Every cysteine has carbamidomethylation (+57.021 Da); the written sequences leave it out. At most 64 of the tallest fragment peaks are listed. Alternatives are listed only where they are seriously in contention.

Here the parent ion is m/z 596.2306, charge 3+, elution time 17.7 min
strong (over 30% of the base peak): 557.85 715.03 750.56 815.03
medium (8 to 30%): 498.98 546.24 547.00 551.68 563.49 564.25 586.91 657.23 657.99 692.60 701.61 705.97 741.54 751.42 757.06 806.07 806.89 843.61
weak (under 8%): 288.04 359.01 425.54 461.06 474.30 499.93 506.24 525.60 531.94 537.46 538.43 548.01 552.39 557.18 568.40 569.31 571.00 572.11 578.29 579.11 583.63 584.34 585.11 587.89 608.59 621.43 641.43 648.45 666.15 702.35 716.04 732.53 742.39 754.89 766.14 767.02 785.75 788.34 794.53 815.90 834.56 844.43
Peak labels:
506.24,y4
788.34,y6 +S(ph)D
657.23,y11++
715.03,y12++ +D
750.56,y13++ +A
815.03,y14++ +E
843.61,y15++ +G
288.04,b3 +TGE
359.01,b4 +A
474.30,b5 +D
551.68,y10-H3PO4++
705.97,y12-H2O++
701.61,y13-H3PO4++
Rank 1: TGEADLSHTSS(ph)DDESR
Certainty: 70%
Not ruled out: TGEADLSHTS(ph)SDDESR (prob. 15%); TGEADLSHT(ph)SSDDESR (prob. 5%)
Species: Mus musculus

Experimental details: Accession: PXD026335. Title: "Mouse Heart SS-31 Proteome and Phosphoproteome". The biological source of the sample is Mus musculus. Hearts ground in liquid nitrogen, lysed in 8 M urea, reduced, alkylated and trypsin-digested, then desalted on tC18. Phosphopeptides enriched by Fe-IMAC; nanoLC C18 90 min gradient on an Orbitrap Velos, top-20 CID data-dependent acquisition. Conditions of this sample: material: heart; extract: phosphopeptide enrichment (Fe-IMAC); method: LTQ Orbitrap Velos, CID ion trap MS/MS. The peptides come from proteins digested with trypsin. Acquired with CID fragmentation. Expect fragment mass errors of up to 0.5 m/z.